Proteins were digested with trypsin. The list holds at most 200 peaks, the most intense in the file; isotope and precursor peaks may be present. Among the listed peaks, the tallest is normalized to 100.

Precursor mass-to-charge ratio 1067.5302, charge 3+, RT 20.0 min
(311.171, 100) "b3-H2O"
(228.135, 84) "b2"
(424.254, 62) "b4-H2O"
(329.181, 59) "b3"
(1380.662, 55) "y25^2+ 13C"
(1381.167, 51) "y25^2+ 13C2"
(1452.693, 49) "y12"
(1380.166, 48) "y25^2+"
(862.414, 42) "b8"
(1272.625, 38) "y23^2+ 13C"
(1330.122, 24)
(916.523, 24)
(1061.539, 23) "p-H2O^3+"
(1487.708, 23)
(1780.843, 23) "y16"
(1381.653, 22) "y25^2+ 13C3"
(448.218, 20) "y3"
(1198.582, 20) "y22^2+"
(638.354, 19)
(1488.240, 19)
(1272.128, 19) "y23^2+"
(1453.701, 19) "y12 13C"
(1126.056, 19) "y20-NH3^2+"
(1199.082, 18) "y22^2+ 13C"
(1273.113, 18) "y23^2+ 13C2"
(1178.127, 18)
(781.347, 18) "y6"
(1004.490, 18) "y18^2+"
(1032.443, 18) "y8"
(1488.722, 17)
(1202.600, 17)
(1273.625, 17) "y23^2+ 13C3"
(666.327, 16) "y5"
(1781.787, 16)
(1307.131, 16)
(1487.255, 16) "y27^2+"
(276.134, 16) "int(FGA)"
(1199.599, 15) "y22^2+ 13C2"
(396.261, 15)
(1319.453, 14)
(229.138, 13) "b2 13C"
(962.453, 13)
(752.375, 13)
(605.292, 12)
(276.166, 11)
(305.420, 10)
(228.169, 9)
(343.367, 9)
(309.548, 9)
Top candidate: [+57.0215]-VATLTDFGAFLNLGGVDGLLHNHDAFWDK
Est. probability: 0.40